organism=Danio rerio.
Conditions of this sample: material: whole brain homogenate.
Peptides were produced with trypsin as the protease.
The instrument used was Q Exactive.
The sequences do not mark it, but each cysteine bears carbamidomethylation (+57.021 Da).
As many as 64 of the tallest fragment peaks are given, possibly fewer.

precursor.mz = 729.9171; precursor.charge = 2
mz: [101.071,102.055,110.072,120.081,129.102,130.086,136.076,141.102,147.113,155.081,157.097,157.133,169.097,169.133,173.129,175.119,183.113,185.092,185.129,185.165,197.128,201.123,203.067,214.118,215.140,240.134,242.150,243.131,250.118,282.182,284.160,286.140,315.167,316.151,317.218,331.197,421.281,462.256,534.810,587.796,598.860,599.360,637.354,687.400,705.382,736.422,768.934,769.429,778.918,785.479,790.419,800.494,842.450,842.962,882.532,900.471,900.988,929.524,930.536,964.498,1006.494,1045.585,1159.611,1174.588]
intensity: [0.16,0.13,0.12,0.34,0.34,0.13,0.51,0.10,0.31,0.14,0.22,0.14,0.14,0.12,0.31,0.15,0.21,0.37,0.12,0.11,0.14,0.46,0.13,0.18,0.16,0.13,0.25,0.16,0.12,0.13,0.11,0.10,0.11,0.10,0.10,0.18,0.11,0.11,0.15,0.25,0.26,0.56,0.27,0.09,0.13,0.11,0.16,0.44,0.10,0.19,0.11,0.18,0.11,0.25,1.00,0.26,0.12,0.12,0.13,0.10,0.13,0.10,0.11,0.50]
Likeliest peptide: VTVNYPPIITDVK - high, 99%
Mods: none
Precursor mass error: +4.6 ppm
Share of listed intensity explained: 34%
Protein match: IgLON family member 5 precursor (iglon5, A4JYK9)
Location: 205-217
Species: Danio rerio
Residues the ladder does not order: V1-T2, V3-N4, P7-I9, T10-V12
Annotation: y1-H2O = 129.102; y1-NH3 = 130.086; immonium Y = 136.076; y1 = 147.113; a2 = 173.129; b2-H2O = 183.113; b2 = 201.123; b3-H2O = 282.182; int. TVN = 315.167; int. TDV = 316.151; int. PPII = 421.281; y4 = 462.256; int. PPIITD = 637.354; y7 = 785.479; y8 = 882.532; y9 = 1045.585